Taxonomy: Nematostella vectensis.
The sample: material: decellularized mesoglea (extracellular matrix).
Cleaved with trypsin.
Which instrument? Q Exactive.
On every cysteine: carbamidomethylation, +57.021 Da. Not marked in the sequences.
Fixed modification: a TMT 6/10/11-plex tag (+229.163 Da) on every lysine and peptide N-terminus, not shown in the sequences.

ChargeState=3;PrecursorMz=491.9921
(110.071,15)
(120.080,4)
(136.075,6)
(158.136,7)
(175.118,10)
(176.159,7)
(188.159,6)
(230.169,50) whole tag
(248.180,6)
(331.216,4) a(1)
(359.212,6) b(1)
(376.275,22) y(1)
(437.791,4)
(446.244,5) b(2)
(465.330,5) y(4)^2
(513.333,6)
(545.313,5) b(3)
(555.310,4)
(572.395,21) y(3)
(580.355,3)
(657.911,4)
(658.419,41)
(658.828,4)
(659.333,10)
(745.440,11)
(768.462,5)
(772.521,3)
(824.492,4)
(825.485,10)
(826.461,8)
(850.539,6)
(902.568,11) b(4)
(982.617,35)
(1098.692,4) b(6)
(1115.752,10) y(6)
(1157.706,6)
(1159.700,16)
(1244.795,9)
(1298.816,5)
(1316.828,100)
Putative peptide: ESVKPVK, almost certain
Calculated mass: 1472.9535 Da
Precursor error: +0.7 ppm
Matched intensity: 29%
Backbone bonds with an ion: 5 of 6